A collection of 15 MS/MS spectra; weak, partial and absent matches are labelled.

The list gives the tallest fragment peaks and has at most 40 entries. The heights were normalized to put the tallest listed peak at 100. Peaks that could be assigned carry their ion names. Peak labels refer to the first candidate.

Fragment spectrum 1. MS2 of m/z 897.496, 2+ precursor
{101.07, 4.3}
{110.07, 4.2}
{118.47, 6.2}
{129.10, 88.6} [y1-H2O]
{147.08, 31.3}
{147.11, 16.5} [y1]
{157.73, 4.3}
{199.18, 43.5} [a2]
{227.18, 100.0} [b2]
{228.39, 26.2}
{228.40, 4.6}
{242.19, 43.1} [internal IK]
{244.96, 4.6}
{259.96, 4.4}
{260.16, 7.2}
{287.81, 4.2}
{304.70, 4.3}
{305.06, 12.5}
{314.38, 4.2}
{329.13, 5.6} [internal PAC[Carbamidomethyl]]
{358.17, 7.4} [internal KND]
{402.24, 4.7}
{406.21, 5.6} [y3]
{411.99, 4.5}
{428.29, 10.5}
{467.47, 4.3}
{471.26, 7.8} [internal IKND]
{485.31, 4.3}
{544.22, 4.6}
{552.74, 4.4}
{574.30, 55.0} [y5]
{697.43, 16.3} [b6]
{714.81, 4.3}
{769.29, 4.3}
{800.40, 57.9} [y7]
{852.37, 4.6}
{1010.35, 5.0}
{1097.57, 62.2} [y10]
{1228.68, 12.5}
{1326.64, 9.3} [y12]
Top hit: IIIKNDPSLPEPAC[Carbamidomethyl]VK
Match probability: 90%
Not ruled out: none in contention
Bond coverage: 7 of 15

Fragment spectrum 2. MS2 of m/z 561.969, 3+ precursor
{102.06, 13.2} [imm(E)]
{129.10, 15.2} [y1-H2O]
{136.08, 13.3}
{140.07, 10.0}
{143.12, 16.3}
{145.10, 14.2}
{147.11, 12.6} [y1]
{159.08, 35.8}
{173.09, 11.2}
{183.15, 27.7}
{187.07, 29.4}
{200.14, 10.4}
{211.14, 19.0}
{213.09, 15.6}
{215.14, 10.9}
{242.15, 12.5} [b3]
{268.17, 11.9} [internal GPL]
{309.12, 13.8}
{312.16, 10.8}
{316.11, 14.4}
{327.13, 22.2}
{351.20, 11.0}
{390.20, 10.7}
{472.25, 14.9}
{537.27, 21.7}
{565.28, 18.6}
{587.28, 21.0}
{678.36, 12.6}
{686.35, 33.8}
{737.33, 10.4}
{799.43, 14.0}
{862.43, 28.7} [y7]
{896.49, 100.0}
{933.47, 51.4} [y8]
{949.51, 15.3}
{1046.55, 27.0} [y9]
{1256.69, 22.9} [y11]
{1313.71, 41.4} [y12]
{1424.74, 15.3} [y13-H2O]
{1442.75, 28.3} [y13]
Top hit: AGIEGPLLASEVERDK
Match probability: 90%
Not ruled out: none in contention
Bond coverage: 7 of 15

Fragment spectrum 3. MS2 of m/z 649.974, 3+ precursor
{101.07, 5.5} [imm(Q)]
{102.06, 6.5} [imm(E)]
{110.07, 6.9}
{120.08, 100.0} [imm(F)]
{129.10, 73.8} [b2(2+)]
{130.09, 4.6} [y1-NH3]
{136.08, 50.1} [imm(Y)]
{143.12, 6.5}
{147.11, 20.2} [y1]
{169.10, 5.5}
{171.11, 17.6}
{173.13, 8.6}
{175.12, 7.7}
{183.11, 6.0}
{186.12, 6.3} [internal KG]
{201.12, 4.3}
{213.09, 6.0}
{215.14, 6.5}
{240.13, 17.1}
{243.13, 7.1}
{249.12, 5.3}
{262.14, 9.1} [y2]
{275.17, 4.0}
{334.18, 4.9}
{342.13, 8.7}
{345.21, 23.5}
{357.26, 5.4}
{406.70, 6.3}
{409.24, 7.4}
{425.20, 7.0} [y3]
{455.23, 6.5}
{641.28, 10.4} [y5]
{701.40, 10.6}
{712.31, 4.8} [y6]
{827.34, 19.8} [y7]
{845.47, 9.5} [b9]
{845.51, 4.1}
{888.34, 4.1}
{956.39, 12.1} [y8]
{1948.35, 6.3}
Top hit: KKGQAAGGFFEDASEYDK
Match probability: 99%
Not ruled out: none in contention
Bond coverage: 9 of 17

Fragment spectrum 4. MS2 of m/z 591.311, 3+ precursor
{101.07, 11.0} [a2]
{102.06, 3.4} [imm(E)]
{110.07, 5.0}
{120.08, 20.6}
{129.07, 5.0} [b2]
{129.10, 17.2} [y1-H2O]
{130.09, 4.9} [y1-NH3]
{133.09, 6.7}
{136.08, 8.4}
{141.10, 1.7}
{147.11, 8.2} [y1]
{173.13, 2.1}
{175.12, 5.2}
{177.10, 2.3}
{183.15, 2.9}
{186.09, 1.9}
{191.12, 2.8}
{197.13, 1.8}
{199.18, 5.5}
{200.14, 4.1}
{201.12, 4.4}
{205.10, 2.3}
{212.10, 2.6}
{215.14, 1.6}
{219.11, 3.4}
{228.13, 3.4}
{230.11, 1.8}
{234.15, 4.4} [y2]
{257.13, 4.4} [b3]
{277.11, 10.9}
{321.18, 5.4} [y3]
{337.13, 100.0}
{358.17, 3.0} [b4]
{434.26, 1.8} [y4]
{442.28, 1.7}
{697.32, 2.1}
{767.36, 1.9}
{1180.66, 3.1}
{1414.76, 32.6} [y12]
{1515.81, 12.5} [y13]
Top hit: AGQTPQERVEEILSSK
Match probability: 90%
Not ruled out: none in contention
Bond coverage: 7 of 15

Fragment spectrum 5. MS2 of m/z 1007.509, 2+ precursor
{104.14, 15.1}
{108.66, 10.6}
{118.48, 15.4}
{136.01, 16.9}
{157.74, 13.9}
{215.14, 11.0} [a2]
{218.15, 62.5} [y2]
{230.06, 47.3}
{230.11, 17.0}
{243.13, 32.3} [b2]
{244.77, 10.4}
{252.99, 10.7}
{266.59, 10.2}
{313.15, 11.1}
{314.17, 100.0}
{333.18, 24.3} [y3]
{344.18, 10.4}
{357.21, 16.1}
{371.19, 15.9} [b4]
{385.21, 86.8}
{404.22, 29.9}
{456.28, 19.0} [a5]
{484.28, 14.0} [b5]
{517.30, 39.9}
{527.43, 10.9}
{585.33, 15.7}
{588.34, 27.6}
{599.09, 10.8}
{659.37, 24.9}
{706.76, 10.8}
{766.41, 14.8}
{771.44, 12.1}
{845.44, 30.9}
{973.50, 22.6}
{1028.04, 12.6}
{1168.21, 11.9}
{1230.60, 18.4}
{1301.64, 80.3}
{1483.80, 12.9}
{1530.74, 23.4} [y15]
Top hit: LEGAIAQAEQQGEAALTDAK
Match probability: 90%
Not ruled out: none in contention
Bond coverage: 5 of 19

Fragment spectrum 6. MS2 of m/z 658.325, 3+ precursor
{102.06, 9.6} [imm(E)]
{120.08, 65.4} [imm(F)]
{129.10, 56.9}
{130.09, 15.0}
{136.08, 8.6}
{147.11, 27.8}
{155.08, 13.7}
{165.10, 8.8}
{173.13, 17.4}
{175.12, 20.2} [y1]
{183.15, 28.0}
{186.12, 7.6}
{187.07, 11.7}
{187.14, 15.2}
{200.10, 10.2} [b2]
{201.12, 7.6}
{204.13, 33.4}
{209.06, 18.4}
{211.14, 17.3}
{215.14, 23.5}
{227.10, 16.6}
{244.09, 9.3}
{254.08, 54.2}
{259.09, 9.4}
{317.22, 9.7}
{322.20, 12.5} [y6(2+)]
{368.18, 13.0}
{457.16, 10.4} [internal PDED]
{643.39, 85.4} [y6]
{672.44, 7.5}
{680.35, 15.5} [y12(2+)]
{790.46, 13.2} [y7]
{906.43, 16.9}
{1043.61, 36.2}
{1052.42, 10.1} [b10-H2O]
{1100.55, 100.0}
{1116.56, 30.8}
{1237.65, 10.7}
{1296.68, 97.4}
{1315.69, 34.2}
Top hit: QAVGEEPDEDLFPTAAKR
Match probability: 90%
Not ruled out: none in contention
Bond coverage: 5 of 17

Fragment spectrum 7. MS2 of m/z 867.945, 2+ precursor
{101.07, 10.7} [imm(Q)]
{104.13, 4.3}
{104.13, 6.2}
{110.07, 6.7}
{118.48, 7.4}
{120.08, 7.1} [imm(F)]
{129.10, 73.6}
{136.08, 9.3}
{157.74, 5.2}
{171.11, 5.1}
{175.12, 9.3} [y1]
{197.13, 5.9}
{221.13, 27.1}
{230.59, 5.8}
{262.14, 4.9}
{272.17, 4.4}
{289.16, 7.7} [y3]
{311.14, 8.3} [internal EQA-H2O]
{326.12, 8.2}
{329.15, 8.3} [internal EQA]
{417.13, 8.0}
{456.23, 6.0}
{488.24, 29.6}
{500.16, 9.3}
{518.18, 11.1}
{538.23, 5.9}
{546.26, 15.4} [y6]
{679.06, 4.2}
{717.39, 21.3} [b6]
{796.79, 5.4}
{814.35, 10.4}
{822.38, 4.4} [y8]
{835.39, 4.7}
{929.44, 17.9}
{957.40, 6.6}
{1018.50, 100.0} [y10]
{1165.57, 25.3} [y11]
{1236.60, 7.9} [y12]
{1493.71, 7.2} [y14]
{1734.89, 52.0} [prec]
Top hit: KIEQAFPVFEGAEGGR
Match probability: 99%
Not ruled out: none in contention
Bond coverage: 8 of 15

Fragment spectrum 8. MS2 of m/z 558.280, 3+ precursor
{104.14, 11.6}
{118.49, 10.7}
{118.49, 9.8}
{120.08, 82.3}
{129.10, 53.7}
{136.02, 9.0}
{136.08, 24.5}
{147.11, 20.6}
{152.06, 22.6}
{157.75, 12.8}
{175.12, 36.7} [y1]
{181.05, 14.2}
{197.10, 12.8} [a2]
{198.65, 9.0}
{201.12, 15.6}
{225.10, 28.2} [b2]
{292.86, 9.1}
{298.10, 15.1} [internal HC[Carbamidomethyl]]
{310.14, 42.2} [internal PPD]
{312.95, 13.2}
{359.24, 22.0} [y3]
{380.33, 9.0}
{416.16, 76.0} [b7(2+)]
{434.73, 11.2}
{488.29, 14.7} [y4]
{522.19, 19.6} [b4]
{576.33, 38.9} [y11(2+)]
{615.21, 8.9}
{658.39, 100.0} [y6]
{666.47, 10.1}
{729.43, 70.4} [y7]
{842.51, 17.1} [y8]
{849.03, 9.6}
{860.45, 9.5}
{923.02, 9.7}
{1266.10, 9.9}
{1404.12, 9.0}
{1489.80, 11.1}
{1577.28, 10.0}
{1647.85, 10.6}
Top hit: SHC[Carbamidomethyl]HPPDLAGLEALR
Match probability: 99%
Not ruled out: none in contention
Bond coverage: 8 of 14

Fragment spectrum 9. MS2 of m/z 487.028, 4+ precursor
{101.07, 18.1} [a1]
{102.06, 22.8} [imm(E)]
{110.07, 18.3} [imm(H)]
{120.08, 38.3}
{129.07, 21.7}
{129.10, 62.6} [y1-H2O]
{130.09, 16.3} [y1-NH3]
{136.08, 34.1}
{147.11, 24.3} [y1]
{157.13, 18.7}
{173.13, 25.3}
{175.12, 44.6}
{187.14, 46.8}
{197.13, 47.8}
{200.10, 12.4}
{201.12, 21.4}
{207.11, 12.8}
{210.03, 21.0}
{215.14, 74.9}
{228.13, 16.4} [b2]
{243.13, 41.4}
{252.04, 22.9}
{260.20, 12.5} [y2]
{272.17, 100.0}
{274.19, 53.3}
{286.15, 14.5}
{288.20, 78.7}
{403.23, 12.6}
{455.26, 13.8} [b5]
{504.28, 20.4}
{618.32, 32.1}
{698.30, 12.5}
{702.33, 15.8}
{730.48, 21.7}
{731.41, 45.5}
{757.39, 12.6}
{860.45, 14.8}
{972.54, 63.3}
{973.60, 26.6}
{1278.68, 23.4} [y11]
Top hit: QVVGAVIDEGLTTKHHLK
Match probability: 90%
Not ruled out: none in contention
Bond coverage: 5 of 17

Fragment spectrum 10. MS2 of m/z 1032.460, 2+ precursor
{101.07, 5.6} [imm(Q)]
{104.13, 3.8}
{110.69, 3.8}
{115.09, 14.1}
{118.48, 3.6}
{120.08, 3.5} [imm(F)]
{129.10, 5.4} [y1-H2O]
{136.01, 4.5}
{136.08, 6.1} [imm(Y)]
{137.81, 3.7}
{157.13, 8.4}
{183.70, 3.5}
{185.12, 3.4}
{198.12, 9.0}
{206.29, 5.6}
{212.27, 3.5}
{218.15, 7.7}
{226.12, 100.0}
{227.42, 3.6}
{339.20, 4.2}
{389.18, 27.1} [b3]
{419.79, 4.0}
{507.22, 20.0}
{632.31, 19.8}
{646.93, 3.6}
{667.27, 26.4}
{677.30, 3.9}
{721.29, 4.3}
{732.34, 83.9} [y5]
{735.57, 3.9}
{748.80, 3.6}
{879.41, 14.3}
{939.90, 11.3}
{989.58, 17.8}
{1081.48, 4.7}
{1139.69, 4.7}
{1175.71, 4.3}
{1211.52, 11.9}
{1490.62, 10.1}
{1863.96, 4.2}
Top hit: MKEPEISEDC[Carbamidomethyl]IQM[Oxidation]YFK
Match probability: 60%
Not ruled out: none in contention

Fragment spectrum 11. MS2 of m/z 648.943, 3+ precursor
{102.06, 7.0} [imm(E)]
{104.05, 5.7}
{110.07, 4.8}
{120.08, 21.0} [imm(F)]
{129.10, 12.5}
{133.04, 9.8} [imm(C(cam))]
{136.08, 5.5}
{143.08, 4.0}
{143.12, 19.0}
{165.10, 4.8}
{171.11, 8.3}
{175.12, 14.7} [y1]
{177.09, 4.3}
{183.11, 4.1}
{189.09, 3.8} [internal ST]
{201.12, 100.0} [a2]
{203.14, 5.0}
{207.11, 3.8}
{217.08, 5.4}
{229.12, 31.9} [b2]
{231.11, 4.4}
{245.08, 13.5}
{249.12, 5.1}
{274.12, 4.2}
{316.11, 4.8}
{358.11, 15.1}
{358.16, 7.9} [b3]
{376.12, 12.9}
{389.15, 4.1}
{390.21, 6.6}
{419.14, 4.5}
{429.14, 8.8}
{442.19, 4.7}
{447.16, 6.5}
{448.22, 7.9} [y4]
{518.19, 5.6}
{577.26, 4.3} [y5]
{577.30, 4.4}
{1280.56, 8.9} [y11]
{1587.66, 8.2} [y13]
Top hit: DLEFC[Carbamidomethyl]STEEEKETGDR
Match probability: 90%
Not ruled out: none in contention
Bond coverage: 6 of 15

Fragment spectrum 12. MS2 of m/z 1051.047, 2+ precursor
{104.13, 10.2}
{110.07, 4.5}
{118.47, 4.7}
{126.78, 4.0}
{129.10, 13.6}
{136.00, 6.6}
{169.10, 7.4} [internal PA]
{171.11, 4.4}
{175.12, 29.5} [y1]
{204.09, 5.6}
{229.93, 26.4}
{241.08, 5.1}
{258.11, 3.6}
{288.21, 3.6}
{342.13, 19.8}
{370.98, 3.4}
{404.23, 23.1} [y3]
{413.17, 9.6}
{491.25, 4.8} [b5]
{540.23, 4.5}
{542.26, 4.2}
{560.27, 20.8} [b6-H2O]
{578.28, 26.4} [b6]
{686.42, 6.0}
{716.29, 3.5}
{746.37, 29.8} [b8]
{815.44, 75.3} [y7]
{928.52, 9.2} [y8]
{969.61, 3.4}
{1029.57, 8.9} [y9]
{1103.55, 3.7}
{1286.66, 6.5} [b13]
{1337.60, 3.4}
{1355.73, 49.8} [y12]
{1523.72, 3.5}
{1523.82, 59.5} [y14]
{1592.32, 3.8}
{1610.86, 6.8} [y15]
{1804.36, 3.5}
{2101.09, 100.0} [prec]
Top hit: KSTSSSPAPTQTLPNSITQR
Match probability: 90%
Not ruled out: none in contention
Bond coverage: 8 of 19

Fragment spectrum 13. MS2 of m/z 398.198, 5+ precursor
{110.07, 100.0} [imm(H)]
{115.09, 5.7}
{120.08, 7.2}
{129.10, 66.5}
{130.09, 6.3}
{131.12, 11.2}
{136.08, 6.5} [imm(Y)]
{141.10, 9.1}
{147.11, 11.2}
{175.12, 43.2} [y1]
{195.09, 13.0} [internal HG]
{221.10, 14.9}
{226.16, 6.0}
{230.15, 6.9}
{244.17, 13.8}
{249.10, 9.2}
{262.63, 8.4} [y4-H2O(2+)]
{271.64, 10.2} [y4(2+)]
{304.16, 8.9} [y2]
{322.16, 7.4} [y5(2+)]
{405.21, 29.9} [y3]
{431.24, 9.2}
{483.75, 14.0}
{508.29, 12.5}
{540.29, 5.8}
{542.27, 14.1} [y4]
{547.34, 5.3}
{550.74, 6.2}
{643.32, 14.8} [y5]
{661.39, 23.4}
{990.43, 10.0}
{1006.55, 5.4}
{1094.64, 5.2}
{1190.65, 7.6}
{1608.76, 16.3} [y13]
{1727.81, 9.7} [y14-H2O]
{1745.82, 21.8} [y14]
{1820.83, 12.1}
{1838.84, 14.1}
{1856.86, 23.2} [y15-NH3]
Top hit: LQHGHSDRYHLTHTER
Match probability: 90%
Not ruled out: none in contention
Bond coverage: 7 of 15

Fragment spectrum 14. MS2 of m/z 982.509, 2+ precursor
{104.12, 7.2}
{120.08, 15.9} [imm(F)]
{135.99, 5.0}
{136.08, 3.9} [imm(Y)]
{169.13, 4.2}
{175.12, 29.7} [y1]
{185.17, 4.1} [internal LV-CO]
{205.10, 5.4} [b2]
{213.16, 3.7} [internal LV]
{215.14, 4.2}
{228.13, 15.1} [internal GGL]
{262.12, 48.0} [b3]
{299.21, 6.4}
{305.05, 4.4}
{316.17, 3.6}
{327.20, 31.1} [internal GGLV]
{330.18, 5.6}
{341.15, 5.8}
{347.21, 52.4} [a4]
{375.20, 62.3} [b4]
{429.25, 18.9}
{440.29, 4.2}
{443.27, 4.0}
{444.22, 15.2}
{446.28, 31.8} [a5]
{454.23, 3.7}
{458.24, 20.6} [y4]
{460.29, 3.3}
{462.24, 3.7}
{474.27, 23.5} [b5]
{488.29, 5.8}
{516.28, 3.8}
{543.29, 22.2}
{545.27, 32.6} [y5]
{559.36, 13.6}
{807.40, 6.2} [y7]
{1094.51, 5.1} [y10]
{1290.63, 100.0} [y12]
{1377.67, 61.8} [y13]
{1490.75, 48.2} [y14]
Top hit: FGGLVLSPVGTEYVSPADR
Match probability: 99%
Not ruled out: none in contention
Bond coverage: 11 of 18

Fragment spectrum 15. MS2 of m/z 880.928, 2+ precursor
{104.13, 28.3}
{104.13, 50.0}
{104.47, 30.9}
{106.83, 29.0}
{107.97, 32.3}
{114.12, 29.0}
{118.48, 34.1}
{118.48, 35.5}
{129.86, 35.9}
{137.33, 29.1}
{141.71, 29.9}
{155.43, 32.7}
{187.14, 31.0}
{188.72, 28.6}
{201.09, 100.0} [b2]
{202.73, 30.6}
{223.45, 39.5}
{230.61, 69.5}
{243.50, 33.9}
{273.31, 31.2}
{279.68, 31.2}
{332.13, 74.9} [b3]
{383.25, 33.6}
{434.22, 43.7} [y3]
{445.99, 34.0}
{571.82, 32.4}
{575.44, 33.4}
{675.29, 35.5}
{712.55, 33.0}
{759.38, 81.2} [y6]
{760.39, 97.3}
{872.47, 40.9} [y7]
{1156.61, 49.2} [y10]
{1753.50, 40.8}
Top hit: AEMIC[Carbamidomethyl]NGILPIDQMR
Match probability: 90%
Not ruled out: none in contention
Bond coverage: 6 of 14

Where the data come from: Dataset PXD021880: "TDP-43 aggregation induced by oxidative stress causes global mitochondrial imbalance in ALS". The sample under study is from Mus musculus. For digestion, trypsin was used. The mass spectrometer used for acquisition was Q Exactive HF. Fragment m/z values are singly charged equivalents where a charge could be assigned, and as recorded otherwise.